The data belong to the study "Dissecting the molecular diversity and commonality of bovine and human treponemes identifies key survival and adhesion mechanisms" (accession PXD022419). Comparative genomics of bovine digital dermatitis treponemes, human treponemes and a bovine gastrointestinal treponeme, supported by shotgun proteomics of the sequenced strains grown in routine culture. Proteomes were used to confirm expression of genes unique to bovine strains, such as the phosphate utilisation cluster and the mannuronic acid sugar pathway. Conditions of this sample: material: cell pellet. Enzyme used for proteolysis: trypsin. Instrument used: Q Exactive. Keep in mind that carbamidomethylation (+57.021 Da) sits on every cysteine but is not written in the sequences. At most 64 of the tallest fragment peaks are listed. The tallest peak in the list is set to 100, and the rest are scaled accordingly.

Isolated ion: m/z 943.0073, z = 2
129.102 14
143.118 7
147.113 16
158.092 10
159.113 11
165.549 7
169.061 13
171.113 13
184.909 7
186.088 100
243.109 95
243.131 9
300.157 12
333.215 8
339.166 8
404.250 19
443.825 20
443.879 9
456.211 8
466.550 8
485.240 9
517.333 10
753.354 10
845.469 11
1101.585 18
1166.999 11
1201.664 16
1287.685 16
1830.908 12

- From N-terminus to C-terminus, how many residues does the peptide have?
  18 residues long.

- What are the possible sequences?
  {"NAGIELSVQQEQALASVK": 0.99}

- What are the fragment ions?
  - y1-H2O+, 129.102
- int GI-CO, 143.118
- y1+, 147.113
- a2+, 158.092
- b2-NH3+, 169.061
- int GI, 171.113
- b2+, 186.088
- b3+, 243.109
- int GIE, 300.157
- y3+, 333.215
- b4-NH3+, 339.166
- y4+, 404.250
- b5+, 485.240
- y5+, 517.333
- y8+, 845.469
- y10+, 1101.585
- y12+, 1287.685

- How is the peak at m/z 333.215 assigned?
  m/z 333.215 is due to y3+, that is, the last 3 residues (SVK), charge 1+.

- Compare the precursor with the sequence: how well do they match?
  The calculated value is m/z 943.0049, and the resulting error is +2.5 ppm.